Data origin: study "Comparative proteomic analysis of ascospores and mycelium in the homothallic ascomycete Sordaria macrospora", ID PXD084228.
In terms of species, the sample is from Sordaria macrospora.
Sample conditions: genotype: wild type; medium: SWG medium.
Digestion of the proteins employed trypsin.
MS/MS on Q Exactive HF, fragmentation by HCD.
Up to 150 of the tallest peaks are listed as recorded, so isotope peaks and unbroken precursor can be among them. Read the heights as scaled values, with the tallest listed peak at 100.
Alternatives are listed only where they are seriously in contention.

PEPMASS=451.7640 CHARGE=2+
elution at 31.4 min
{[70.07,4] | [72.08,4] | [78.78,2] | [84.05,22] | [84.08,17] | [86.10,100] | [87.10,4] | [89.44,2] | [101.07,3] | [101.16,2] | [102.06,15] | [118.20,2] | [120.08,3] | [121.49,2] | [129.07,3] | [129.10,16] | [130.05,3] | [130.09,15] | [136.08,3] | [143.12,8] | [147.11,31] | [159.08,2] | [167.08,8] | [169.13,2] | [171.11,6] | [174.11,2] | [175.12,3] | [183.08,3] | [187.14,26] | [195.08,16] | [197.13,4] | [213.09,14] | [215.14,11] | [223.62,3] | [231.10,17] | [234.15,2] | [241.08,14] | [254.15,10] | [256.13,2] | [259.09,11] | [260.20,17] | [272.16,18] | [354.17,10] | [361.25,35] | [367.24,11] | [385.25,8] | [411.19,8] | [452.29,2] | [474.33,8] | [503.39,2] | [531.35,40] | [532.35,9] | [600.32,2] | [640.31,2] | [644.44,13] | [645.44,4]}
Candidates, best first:
1) EELGITLK 0.99
Mods: none
Calculated mass: 901.5120 Da
Error: +1.5 ppm
Share of listed intensity explained: 82%
Backbone bonds with an ion: 6 of 7
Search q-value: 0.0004
From protein: Cytochrome c oxidase subunit 6, mitochondrial (SMACR_06640, A0A8S8ZNE6)
Position in protein: 132-139
Protein's organism: Sordaria macrospora
Assignments: 84.05 = Imm-E-H2O, 84.08 = Imm-K-NH3, 86.10 = Imm-L/I, 87.10 = Imm-L/I isotope, 102.06 = a_1, 129.10 = y_1-H2O, 130.09 = y_1-NH3, 143.12 = int(LG-CO), 147.11 = y_1, 171.11 = int(LG), 187.14 = int(IT-CO), 197.13 = int(IT-H2O), 215.14 = int(IT), 231.10 = a_2, 241.08 = b_2-H2O, 254.15 = int(GIT-H2O), 259.09 = b_2, 260.20 = y_2, 272.16 = int(GIT), 354.17 = b_3-H2O, 361.25 = y_3, 385.25 = int(LGIT), 411.19 = b_4-H2O, 474.33 = y_4, 531.35 = y_5, 532.35 = y_5 isotope, 644.44 = y_6, 645.44 = y_6 isotope